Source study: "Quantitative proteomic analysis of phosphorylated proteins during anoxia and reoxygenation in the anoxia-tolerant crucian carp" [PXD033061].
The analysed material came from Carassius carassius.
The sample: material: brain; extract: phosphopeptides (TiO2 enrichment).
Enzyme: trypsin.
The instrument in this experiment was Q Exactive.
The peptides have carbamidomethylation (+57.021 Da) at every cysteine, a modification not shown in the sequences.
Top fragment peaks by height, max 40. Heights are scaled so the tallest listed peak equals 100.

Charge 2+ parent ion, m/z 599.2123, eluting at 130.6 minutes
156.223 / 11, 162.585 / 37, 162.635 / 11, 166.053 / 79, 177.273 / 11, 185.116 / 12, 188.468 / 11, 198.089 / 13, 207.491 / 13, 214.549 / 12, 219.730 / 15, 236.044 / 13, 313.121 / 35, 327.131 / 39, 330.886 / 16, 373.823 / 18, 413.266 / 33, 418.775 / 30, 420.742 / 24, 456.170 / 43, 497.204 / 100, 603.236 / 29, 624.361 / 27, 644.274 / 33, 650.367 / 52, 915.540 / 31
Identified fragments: y(1) 166.05 | b(2)-H3PO4 198.09 | y(2) 313.12 | b(3)-H3PO4 327.13 | b(4)-H3PO4 456.17 | y(4) 497.20 | b(5)-H3PO4 603.24 | y(5) 644.27
Likeliest peptide: S(+79.97)QEEFPSFM(+15.99)
Probability correct: 0.99
Modified residues: phosphorylation on S1 and oxidation on M9
Molecular formula: C49H69N10O21PS
Share of listed intensity explained: 50%
Backbone bonds with an ion: 4 of 8
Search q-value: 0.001
Residues whose order the peaks leave open: S1-E4, P6-S7